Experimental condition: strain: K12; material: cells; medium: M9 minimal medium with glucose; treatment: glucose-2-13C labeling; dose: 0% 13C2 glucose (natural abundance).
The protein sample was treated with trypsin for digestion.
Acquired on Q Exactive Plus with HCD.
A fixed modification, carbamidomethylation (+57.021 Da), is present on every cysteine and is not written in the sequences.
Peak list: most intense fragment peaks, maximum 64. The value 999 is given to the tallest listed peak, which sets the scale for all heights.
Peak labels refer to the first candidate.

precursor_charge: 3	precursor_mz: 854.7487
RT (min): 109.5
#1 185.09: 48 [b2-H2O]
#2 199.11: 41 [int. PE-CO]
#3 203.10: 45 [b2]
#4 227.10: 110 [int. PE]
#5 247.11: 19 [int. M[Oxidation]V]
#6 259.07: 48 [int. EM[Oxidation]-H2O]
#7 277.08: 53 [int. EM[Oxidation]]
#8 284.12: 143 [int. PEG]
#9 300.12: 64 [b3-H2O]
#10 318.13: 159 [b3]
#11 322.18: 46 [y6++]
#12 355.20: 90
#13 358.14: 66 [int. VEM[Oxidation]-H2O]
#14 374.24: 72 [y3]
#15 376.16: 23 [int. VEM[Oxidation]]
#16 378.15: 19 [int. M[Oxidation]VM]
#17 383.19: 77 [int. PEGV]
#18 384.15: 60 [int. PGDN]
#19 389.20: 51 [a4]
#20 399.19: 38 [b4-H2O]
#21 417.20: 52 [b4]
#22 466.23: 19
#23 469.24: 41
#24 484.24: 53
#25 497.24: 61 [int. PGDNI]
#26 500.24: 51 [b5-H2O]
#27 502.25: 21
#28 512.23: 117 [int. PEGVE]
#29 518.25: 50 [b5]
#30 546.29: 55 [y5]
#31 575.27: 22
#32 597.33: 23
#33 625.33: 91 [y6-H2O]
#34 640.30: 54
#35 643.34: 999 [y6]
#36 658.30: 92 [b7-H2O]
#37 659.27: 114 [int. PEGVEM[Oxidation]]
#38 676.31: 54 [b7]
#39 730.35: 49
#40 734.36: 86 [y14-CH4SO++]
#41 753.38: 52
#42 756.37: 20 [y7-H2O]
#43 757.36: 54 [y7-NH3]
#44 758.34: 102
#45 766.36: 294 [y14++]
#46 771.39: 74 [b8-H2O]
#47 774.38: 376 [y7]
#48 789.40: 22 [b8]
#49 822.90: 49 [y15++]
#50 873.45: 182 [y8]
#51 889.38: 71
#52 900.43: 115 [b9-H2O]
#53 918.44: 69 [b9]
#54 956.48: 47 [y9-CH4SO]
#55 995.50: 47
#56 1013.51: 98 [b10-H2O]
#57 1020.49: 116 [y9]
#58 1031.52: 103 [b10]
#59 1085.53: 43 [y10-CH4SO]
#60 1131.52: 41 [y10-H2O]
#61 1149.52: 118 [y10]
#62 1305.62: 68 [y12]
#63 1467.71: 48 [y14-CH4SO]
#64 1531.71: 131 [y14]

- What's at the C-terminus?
  Lysine, symbol K.

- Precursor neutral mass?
  (m/z − 1.00728) × 3 = 2561.224 Da.

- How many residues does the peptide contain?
  24 residues in total.

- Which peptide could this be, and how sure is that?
  1. TTDVTGTIELPEGVEM[Oxidation]VMPGDNIK (prob. 0.99)

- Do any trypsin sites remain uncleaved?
  None present.